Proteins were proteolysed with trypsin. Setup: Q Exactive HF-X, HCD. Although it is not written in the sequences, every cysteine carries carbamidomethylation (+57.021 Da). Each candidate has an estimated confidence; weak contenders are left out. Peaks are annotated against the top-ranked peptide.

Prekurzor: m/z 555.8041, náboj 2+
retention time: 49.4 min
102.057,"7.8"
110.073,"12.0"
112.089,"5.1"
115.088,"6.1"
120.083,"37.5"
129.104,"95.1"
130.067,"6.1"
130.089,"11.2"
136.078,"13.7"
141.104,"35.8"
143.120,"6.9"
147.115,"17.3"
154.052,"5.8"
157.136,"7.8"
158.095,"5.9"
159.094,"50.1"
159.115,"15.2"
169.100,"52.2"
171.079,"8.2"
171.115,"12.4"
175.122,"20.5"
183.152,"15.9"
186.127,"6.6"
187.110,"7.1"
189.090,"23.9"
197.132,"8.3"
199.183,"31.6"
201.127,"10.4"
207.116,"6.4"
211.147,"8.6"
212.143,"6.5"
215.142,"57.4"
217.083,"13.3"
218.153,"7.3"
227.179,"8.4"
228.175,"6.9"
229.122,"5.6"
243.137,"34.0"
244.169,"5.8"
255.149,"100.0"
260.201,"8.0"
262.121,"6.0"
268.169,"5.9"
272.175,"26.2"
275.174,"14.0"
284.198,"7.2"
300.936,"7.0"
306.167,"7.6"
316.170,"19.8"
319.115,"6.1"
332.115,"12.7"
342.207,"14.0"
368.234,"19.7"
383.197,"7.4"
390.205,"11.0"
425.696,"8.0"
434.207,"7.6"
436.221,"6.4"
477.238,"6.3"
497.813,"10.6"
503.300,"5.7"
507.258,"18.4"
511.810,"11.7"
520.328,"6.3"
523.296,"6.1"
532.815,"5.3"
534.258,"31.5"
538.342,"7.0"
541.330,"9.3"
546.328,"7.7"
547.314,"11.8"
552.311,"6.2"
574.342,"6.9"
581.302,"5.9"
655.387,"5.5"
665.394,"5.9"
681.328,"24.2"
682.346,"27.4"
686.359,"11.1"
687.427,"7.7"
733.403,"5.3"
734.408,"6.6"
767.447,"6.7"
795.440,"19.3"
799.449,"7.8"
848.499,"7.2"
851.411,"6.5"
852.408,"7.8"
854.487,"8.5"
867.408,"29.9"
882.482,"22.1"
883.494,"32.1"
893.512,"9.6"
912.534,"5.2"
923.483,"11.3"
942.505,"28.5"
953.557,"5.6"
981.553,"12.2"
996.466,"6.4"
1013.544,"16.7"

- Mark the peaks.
  102.057: Imm-E
120.083: Imm-F
129.104: y1-18
130.089: y1-17
141.104: a2
147.115: y1
169.100: b2
316.170: b3
477.238: y4-17
581.302: y5
682.346: y6
795.440: y7
942.505: y8
1013.544: y9

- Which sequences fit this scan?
  PAFITSFAEK
Confidence: confident, 98%

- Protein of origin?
  Fe-S cluster assembly protein SufD (sufD, A0A1D2LDN5, Brochothrix thermosphacta), residues 11 to 20.

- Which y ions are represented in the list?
  y1, y5, y6, y7, y8 and y9.

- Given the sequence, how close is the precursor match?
  Calculated m/z 555.7951 implies an error of +16.1 ppm.